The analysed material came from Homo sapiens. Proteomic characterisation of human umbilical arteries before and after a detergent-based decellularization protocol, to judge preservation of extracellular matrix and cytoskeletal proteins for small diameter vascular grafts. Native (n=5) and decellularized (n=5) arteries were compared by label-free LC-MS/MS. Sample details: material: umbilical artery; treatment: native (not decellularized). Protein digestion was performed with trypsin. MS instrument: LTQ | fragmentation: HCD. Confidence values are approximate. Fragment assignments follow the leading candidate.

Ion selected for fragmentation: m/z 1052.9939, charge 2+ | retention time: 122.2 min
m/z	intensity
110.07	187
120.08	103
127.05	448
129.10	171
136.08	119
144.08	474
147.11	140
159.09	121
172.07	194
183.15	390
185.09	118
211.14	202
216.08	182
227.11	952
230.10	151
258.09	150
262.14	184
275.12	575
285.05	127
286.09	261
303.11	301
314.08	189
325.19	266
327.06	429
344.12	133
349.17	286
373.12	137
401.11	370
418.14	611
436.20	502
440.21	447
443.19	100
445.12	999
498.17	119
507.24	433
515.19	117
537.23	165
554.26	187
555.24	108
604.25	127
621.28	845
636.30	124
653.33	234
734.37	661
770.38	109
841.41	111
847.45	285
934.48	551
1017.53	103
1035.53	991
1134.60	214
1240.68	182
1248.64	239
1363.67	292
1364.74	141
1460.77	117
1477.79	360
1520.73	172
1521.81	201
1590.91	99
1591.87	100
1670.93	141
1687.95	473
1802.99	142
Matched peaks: 129.10 is y1-H2O; 144.08 is a1; 147.11 is y1; 172.07 is b1; 183.15 is internal PL-CO; 211.14 is internal PL; 262.14 is y2; 275.12 is a2; 286.09 is b2-NH3; 303.11 is b2; 325.19 is internal PLN; 344.12 is internal NDN; 349.17 is y3; 401.11 is b3-NH3; 418.14 is b3; 436.20 is y4; 440.21 is internal DPLN; 443.19 is internal NDNV; 498.17 is b4-NH3; 507.24 is y5; 515.19 is b4; 554.26 is internal PLNDN; 604.25 is y6-NH3; 621.28 is y6; 653.33 is internal PLNDNV; 734.37 is y7; 847.45 is y8; 934.48 is y9; 1017.53 is y10-H2O; 1035.53 is y10; 1134.60 is y11; 1248.64 is y12; 1363.67 is y13
Proposed sequence: [Carbamidomethyl]-NMDPLNDNVTSLLNASSDK (favoured)
Precursor neutral mass: 2103.973 Da